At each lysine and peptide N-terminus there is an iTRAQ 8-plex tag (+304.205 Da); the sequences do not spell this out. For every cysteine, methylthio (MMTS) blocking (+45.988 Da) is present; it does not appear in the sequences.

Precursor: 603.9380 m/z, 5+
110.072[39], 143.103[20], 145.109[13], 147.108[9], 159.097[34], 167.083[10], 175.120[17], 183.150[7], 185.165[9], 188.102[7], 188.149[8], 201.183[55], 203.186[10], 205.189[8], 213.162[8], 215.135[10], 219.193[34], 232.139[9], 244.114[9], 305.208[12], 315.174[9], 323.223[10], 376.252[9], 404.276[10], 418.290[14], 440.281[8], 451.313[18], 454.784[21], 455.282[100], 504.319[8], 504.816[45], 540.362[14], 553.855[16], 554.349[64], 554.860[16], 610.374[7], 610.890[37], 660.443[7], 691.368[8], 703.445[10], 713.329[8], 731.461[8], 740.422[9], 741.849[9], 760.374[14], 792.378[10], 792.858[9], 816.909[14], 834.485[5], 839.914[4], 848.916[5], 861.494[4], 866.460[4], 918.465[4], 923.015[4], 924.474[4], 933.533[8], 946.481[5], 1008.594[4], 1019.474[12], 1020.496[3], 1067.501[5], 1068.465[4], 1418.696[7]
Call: KGDVVIVLTGWRPGSGFTNTM[Oxidation]R, 0.80; KGDVVIVLTGW[Oxidation]RPGSGFTNTMR, 0.05
From protein: Pyruvate kinase PKM (PKM, P14618)
Location: 505-526
Taxon: Homo sapiens
Peak annotations (best match): {"175.120": "y1", "455.282": "b3²⁺", "504.816": "b4²⁺", "554.349": "b5²⁺", "610.890": "b6²⁺", "713.329": "y12²⁺", "741.849": "y13²⁺", "760.374": "y14-CH4SO²⁺", "792.378": "y14²⁺", "816.909": "y15-CH4SO²⁺", "839.914": "y15-H2O²⁺", "848.916": "y15²⁺", "946.481": "y17-NH3²⁺", "1418.696": "y13-CH4SO"}

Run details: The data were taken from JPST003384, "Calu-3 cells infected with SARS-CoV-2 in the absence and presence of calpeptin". Sample species: Homo sapiens. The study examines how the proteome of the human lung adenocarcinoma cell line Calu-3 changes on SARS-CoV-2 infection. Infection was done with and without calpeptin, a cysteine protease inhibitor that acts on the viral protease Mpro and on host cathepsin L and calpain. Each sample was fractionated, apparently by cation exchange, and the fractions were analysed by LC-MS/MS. The proteins were cleaved with trypsin. Mass spectrometer used: TripleTOF 5600.